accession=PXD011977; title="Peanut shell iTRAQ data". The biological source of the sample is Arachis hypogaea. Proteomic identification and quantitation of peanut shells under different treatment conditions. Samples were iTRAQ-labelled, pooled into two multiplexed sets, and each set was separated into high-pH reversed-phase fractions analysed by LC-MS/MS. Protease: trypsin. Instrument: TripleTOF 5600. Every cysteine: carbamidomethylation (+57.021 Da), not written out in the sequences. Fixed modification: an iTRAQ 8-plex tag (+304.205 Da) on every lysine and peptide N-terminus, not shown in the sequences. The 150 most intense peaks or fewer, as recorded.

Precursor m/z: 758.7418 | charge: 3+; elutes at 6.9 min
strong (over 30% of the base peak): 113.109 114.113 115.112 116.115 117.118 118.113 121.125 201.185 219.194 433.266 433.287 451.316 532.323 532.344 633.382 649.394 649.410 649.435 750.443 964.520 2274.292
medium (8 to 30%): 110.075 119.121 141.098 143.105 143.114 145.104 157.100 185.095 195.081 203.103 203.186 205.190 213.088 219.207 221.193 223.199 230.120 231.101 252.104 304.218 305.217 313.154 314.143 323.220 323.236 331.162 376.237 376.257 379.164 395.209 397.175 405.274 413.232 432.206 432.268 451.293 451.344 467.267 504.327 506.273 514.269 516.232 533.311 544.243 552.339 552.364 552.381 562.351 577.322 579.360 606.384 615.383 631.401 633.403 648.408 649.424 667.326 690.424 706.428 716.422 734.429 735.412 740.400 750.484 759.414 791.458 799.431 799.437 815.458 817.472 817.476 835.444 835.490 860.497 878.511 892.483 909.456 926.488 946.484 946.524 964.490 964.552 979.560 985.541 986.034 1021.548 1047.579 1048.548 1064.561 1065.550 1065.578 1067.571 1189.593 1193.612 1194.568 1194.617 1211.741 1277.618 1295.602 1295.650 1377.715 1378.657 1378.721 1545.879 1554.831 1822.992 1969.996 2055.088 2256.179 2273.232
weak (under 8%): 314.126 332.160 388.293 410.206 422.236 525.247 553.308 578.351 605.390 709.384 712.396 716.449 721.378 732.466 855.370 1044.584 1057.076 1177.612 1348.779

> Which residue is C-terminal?
Lysine, symbol K.

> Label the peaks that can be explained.
  113.109 reporter
  114.113 reporter
  115.112 reporter
  116.115 reporter
  117.118 reporter
  118.113 reporter
  119.121 reporter
  331.162 internal-TTQ
  405.274 a1+
  432.206 internal-TTQT
  433.266 b1+
  451.316 y1+
  532.344 b2+
  552.364 y2+
  605.390 a3+
  615.383 b3-H2O+
  631.401 y3-H2O+
  633.382 b3+
  649.424 y3+
  716.422 b4-H2O+
  732.466 y4-H2O+
  734.429 b4+
  817.472 b5-H2O+
  835.490 b5+
  860.497 y5-H2O+
  878.511 y5+
  946.524 b6-H2O+
  964.520 b6+
  979.560 y6+
  1047.579 b7-H2O+
  1048.548 b7-NH3+
  1065.578 b7+
  1194.617 b8+
  1295.650 b9+

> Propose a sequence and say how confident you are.
QVTTTETETTQTPTK
Confidence: very strong

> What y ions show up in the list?
y1, y2, y3, y5 and y6.

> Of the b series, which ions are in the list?
b1, b2, b3, b4, b5, b6, b7, b8 and b9.

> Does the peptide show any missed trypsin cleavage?
The peptide contains none.

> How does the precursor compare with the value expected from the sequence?
Theoretical m/z = 758.7477, thus error = -7.7 ppm.